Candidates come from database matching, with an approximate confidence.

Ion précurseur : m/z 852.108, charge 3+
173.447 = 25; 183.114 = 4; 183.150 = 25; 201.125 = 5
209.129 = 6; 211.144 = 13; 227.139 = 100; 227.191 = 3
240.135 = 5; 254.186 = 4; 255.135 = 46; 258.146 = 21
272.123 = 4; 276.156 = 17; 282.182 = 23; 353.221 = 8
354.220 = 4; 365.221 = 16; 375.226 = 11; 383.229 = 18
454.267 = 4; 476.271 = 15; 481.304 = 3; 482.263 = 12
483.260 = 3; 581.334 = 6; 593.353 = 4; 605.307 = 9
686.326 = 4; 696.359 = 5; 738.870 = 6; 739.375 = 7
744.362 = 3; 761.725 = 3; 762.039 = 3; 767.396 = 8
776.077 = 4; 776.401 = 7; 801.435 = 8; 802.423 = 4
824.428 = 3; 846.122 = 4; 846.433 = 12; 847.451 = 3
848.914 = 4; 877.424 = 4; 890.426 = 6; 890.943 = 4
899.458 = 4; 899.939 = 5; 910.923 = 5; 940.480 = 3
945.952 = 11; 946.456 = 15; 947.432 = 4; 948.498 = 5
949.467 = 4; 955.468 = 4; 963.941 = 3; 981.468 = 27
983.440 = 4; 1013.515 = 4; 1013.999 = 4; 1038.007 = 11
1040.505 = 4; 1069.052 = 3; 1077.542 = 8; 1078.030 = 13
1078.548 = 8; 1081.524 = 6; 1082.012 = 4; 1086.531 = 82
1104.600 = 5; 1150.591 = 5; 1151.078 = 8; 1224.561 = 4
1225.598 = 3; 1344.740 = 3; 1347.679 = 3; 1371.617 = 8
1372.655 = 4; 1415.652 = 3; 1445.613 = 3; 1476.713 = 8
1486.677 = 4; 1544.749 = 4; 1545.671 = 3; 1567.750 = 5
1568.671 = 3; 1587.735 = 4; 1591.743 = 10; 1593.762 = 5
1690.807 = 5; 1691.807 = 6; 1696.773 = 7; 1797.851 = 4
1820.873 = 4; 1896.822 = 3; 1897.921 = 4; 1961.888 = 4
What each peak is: b3-H2O 2+ (183.114); int(PI-CO) (183.150); int(PI) (211.144); a2 (227.139); b2 (255.135); y2-H2O (258.146); int(AAE) (272.123); y2 (276.156); int(PIA) (282.182); b3-H2O (365.221); y3 (375.226); b3 (383.229); y4 (476.271); b5 (593.353); y5 (605.307); y12 2+ (738.870); y12 2+ M+1 (739.375); y20 3+ (767.396); y7 (801.435); precursor-NH3 3+ (846.433); b8-NH3 (847.451); b15 2+ (877.424); y16 2+ (945.952); y16 2+ M+1 (946.456); y8 (948.498); y17 2+ (981.468); y18 2+ (1038.007); y19-H2O 2+ (1077.542); y19-NH3 2+ (1078.030); b19-H2O 2+ (1081.524); b19-NH3 2+ (1082.012); y19 2+ (1086.531); y9 (1104.600); y20 2+ (1150.591); y11 (1347.679); y12 (1476.713); y13 (1591.743); y14 (1690.807); y14 M+1 (1691.807)
Plausible peptides:
  (+26)-EVKPIAAEVDENERFPVETVEK - highly likely, 85%
Modified residues: an acetaldehyde adduct on the N-terminus
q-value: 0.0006
Source protein: Acyl-CoA dehydrogenase, C-terminal domain protein (bcd2, D5RDU9)
Organism: Fusobacterium nucleatum
Observed mass: 2553.302 Da
Residues the ladder does not order: E1-V2, A7-E8, N12-E13, P16-V17, E21-K22

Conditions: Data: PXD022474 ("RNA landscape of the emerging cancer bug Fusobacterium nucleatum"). Derived from Fusobacterium nucleatum subsp. nucleatum ATCC 23726. Conditions of this sample: strain: ATCC 23726. The sample was digested using trypsin. Spectra from Orbitrap Fusion, fragmentation method HCD.